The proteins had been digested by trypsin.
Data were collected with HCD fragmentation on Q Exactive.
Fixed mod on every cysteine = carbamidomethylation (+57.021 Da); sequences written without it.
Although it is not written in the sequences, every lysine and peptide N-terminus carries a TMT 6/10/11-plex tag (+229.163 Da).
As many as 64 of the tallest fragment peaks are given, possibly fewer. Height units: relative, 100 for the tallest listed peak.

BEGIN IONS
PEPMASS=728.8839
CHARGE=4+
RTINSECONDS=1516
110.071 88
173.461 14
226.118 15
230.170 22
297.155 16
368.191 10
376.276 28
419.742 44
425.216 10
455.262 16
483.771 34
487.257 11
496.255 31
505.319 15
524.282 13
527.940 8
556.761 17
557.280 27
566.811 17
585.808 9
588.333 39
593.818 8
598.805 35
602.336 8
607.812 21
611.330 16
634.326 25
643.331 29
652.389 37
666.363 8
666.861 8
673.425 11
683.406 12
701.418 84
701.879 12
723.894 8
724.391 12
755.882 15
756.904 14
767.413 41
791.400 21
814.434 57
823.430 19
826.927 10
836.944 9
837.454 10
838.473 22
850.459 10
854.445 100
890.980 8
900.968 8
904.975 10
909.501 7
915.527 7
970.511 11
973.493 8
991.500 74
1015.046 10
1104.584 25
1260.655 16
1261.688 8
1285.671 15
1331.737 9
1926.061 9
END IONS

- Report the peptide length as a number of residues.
  Length: 23 residues.

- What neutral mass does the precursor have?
  2911.506 Da; that is (m/z − 1.00728) times 4.

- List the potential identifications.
  AWTIHAGM[Oxidation]TAPQAAGVIHSDFEK
Posterior probability: 99%

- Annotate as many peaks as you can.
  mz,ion
376.276,y_1
505.319,y_2
652.389,y_3
767.413,y_4
854.445,y_5
991.500,y_6
496.255,y_6++
1104.584,y_7
602.336,y_8++
1260.655,y_9
1331.737,y_10
666.363,y_10++
701.879,y_11++
814.434,y_13++
588.333,b_3
701.418,b_4
838.473,b_5
419.742,b_5++
909.501,b_6
455.262,b_6++
483.771,b_7++
557.280,b_8++
607.812,b_9++
1285.671,b_10
643.331,b_10++
755.882,b_12++
791.400,b_13++
826.927,b_14++
904.975,b_16++
973.493,y_6-H2O
487.257,y_6-H2O++
593.818,y_8-NH3++
756.904,y_12-H2O++
683.406,b_4-H2O
598.805,b_9-H2O++
634.326,b_10-H2O++
673.425,a_4
724.391,precursor-H2O++++
226.118,int(PQ)
297.155,int(APQ)
368.191,int(APQA)
425.216,int(PQAAG)
524.282,int(PQAAGV)
110.071,Imm-H
230.170,tag ion
666.861,y_10++ 13C